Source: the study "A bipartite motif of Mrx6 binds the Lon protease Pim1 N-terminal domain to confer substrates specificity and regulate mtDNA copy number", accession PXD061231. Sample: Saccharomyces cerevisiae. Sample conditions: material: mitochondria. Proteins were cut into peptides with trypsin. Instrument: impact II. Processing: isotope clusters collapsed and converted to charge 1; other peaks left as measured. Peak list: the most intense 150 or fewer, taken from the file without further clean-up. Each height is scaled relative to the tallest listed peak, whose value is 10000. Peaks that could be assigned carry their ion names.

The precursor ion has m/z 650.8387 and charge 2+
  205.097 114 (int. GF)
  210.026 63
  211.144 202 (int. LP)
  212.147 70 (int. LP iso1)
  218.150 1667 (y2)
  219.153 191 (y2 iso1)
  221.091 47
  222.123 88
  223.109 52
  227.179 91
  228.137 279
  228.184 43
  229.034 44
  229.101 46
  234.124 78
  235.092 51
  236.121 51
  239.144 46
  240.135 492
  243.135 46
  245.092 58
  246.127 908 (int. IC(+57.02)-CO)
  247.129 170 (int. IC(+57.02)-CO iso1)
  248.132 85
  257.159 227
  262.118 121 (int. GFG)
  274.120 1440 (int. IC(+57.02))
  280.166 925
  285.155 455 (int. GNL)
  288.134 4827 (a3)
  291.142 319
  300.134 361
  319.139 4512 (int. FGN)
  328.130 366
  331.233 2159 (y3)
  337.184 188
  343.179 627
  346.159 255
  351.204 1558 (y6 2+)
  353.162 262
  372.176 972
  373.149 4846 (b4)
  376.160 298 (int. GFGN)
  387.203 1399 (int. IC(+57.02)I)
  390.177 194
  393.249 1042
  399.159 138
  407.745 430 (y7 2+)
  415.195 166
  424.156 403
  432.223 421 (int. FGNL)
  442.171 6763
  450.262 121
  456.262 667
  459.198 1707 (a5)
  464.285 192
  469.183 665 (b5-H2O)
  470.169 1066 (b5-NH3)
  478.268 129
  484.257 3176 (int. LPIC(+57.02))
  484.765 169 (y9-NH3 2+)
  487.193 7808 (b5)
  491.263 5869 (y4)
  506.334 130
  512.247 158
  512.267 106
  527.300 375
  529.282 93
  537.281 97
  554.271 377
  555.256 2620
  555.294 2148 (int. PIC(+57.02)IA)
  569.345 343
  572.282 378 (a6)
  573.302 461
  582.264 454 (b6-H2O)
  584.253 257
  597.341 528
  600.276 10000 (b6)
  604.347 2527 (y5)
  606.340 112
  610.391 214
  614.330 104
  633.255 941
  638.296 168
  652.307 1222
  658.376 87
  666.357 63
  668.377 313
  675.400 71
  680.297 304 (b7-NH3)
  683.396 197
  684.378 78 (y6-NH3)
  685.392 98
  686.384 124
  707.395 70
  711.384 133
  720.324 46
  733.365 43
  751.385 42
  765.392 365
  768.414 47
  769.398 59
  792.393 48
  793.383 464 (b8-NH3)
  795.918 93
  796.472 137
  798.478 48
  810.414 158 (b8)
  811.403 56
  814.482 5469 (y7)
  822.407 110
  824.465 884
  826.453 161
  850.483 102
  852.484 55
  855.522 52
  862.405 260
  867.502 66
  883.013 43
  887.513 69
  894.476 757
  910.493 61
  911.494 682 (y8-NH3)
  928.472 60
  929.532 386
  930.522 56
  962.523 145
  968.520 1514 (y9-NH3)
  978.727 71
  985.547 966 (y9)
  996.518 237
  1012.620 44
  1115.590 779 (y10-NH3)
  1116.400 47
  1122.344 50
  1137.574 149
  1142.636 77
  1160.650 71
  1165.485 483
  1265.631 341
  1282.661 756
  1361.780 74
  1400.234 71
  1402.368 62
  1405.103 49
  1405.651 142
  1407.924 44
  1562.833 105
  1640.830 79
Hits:
- (-17.03)-QGFGNLPIC(+57.02)IAK (0.99)
PTMs: cyclisation to pyroglutamate on the N-terminus and carbamidomethylation on C9
Chemical formula: C59H93N15O16S
Theoretical neutral mass: 1299.6645 Da
Precursor mass error: -1.3 ppm
Explained intensity: 69%
Bonds covered: 8 of 11
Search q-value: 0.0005
Residues the ladder does not order: Q1-F3, A11-K12